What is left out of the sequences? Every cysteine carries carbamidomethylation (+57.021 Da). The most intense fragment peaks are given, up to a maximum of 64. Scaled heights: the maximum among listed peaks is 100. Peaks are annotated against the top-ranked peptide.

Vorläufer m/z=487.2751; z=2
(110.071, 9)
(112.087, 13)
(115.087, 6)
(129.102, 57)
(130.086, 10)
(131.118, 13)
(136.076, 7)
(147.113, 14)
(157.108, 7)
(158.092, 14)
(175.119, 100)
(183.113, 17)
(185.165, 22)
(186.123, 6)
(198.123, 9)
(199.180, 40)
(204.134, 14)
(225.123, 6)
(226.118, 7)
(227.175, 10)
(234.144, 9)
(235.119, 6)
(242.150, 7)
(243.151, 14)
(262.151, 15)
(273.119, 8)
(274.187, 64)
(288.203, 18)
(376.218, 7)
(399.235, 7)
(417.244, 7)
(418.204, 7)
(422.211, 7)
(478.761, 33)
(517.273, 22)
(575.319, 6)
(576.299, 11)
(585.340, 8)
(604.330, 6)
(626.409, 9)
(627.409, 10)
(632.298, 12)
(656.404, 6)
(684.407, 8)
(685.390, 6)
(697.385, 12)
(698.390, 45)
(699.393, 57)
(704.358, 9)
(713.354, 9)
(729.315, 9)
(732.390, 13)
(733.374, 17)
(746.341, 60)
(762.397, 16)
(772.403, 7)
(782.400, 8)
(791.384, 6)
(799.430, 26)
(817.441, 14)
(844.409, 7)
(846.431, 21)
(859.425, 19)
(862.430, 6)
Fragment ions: 175.119 y1 +R, 575.319 y5, 704.358 y6 +E, 817.441 y7 +L, 399.235 b3 +RLE, 585.340 b5 +VS, 684.407 b6 +V, 799.430 b7 +D, 157.108 y1-H2O, 158.092 y1-NH3, 273.119 y2-NH3, 782.400 b7-NH3, 478.761 prec-NH3++, 112.087 imm R-NH3
Ranking: {"RLEVSVDR": 0.99}
Modifications: none
Chemical formula: C40H72N14O14
Calculated mass: 972.5352 Da
Protein match: RUN domain-containing protein 1 (RUNDC1, Q96C34)
Protein positions: 384-391
Neutral mass: 972.536 Da
Order taken from the database: V4-S5
Likely co-fragmented peptide: ILNDVQDR, 2+, precursor 486.76. Ions: 227.175 b2, 418.204 y3, 517.273 y4, 632.298 y5, 746.341 y6, 859.425 y7

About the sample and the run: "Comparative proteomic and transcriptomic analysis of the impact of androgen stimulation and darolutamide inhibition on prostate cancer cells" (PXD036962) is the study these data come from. The specimen is from Homo sapiens. Protease used: trypsin. The measurements used Q Exactive Plus as the mass spectrometer and HCD for fragmentation.